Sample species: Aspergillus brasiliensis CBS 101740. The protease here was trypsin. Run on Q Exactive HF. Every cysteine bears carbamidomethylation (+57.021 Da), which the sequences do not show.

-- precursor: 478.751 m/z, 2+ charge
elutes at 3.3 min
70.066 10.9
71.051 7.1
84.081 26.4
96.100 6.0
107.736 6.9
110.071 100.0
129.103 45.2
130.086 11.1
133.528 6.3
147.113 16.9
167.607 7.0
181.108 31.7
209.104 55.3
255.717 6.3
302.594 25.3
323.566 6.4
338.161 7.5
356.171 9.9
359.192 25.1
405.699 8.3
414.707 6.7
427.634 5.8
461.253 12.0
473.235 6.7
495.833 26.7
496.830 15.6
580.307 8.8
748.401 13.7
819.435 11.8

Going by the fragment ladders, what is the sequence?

With a charge of 2+, the precursor at m/z 478.751 amounts to 955.487 Da as a neutral molecule.

y ladder as read from the C-terminus, with water plus a proton (19.018) as the base:
y1 147.113: +128.095 = K
y3 359.192: +212.079 = a gap that may be D + P (this step gives no order)
y4 473.235: +114.043 = N
y6 748.401: +275.166 = a gap that may be F + K (this step gives no order)
y7 819.435: +71.034 = A
From the last y ion up to MH+: 137.06 = H

The b ions, taken from the N-terminus, build up from a proton (1.007):
b2 209.104: +208.097 = a gap that may be A + H (this step gives no order)
b3 356.171: +147.067 = F

Given the precursor mass, the b ion at 356.171 and the y ion at 473.235 break bonds that are 128.10 apart: K

Combined: HAFKN<212.079>K. These steps give only the mass of each gap.

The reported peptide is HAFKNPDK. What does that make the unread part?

Gap 212.079 -> PD (212.080)
Peptide mass: 955.488 Da (calculated).

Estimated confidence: very high, 99%
Fragment matches: 147.113 [y1], 359.192 [y3], 473.235 [y4], 748.401 [y6], 819.435 [y7], 209.104 [b2], 356.171 [b3], 405.699 [b7^2], 129.103 [y1-H2O], 130.086 [y1-NH3], 338.161 [b3-H2O], 181.108 [a2], 461.253 [int AFKN], 70.066 [immonium P], 84.081 [immonium K-NH3], 110.071 [immonium H]